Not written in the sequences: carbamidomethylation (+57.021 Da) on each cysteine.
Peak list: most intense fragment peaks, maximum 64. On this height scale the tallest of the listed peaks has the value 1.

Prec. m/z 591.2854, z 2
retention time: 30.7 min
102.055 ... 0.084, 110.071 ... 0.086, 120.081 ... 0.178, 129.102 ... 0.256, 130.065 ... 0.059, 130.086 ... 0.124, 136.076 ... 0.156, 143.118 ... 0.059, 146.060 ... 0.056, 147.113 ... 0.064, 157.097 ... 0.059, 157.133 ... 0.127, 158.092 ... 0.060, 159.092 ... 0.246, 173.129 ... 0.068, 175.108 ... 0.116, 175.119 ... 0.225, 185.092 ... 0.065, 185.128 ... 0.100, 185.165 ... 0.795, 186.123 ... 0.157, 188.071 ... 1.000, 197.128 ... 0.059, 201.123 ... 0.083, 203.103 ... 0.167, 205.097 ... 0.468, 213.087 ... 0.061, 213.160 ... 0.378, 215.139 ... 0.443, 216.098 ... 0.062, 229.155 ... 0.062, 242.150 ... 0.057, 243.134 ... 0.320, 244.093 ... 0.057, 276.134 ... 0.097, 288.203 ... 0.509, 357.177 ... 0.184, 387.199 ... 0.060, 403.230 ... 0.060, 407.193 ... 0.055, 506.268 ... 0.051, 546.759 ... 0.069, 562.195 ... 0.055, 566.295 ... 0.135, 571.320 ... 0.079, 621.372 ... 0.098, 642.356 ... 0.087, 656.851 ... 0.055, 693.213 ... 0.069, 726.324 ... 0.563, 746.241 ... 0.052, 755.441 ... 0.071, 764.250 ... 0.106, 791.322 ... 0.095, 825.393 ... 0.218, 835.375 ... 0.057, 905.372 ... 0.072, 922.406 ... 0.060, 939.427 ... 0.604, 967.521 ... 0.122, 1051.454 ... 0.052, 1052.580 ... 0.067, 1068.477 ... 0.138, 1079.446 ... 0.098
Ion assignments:
mz,ion
175.119,y1
288.203,y2
403.230,y3
566.295,y4
726.324,y5
825.393,y6
939.427,y7
1068.477,y8
243.134,b2
357.177,b3
158.092,y1-NH3
922.406,y7-NH3
1051.454,y8-NH3
215.139,a2
102.055,imm. E
136.076,imm. Y
ID: LENVCYDIR
Estimated confidence: confident, 99%
Backbone bonds with an ion: 8 of 8; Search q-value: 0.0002; Observed mass: 1180.556 Da; Order not fixed by the main ion series: none

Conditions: Digestion: trypsin. Data were collected with HCD fragmentation on Orbitrap Exploris 480.